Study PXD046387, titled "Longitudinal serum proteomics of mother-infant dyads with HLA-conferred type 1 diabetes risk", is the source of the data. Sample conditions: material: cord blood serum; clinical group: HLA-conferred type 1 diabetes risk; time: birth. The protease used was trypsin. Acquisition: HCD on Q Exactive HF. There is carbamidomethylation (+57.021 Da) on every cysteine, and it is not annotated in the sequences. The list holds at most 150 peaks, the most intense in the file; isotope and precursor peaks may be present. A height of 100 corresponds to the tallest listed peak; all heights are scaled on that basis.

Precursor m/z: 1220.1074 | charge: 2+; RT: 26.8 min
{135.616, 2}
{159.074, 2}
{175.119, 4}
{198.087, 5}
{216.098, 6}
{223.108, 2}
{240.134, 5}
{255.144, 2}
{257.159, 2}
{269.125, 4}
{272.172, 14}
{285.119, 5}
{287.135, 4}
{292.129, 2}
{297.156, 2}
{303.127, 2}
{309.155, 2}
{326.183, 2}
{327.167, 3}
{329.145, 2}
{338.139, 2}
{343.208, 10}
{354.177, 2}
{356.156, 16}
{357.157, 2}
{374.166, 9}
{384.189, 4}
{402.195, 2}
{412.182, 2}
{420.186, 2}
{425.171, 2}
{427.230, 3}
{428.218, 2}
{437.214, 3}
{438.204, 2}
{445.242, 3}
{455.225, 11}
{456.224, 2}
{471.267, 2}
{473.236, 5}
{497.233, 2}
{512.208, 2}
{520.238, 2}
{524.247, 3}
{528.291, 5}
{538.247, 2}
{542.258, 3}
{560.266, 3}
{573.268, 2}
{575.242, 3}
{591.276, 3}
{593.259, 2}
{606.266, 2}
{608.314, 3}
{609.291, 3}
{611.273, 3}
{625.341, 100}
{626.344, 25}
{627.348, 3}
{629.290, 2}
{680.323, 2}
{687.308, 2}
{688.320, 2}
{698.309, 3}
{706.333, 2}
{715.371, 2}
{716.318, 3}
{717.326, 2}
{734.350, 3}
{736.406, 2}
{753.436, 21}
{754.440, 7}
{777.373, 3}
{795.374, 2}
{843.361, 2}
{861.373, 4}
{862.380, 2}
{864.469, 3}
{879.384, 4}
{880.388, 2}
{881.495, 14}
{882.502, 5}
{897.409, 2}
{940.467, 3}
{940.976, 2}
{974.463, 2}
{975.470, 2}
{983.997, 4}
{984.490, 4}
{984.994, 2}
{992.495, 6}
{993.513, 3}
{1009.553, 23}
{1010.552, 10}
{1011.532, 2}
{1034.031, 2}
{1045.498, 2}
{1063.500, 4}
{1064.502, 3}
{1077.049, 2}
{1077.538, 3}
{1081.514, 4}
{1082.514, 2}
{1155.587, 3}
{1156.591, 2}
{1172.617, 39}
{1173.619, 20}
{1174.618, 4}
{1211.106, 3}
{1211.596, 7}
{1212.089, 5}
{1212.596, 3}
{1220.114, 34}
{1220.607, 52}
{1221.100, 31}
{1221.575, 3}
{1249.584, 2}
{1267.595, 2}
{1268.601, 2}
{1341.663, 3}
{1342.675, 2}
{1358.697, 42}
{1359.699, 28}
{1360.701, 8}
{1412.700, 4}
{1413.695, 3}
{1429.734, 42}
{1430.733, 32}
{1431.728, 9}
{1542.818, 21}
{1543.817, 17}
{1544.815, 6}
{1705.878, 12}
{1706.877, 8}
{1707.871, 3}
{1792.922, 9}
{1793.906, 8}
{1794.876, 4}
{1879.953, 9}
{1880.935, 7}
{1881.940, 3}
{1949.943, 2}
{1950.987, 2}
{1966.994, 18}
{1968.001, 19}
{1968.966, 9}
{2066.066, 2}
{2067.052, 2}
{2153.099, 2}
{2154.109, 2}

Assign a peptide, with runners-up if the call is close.
ASQSVSSSYLAWYQQKPGQAPR (prob. 0.99)

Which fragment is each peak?
625.341 y6, 1220.607 p 2+ isotope, 1429.734 y12, 1358.697 y11, 1172.617 y10, 1220.114 p 2+, 1430.733 y12 isotope, 1221.100 p 2+ 2nd isotope, 1359.699 y11 isotope, 626.344 y6 isotope, 1009.553 y9, 1542.818 y13, 753.436 y7, 1173.619 y10 isotope, 1968.001 y17 isotope, 1966.994 y17, 1543.817 y13 isotope, 356.156 b4-H2O, 272.172 y2, 881.495 y8, 1705.878 y14, 455.225 b5-H2O, 343.208 y3, 1010.552 y9 isotope, 374.166 b4, 1792.922 y15, 1431.728 y12 2nd isotope, 1879.953 y16, 1706.877 y14 isotope, 1360.701 y11 2nd isotope, 1211.596 p-NH3 2+, 754.440 y7 isotope, 216.098 int. SQ, 1544.815 y13 2nd isotope, 528.291 y5, 198.087 int. SQ-H2O, 285.119 int. SQS-H2O, 1212.089 p-NH3 2+ isotope, 882.502 y8 isotope, 473.236 b5, 1174.618 y10 2nd isotope, 287.135 b3, 269.125 b3-H2O, 983.997 y17 2+, 175.119 y1, 1081.514 b11, 984.490 y17 2+ isotope, 1412.700 y12-NH3, 1063.500 b11-H2O, 879.384 b9-H2O, 560.266 b6, 542.258 b6-H2O, 1413.695 y12-NH3 isotope, 445.242 a5, 1707.871 y14 2nd isotope, 608.314 y6-NH3, 716.318 b8-H2O, 1341.663 y11-NH3, 864.469 y8-NH3, 1212.596 p-NH3 2+ 2nd isotope, 1211.106 p-H2O 2+, 1064.502 b11-H2O isotope, 1155.587 y10-NH3, 940.467 y16 2+, 627.348 y6 2nd isotope, 975.470 y17-NH3 2+, 354.177 int. PGQA, 1267.595 b12, 1342.675 y11-NH3 isotope, 292.129 int. YQ, 1949.943 y17-NH3, 456.224 b5-H2O isotope, 2067.052 y18 isotope, 420.186 int. YQQ, 984.994 y17 2+ 2nd isotope, 297.156 int. QAP, 940.976 y16 2+ isotope, 255.144 y2-NH3, 715.371 y12 2+, 629.290 b7-H2O, 1082.514 b11 isotope, 606.266 int. WYQQ, 357.157 b4-H2O isotope, 326.183 y3-NH3, 159.074 b2, 2154.109 y19 isotope, 2153.099 y19, 736.406 y7-NH3, 1156.591 y10-NH3 isotope, 471.267 y4, 717.326 b8-H2O isotope, 2066.066 y18, 303.127 int. SQS, 1268.601 b12 isotope, 1077.049 y19 2+, 257.159 int. QK, 1249.584 b12-H2O, 880.388 b9-H2O isotope

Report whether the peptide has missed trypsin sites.
Zero.

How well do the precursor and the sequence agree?
Calc. m/z 1220.1062, error +1.0 ppm.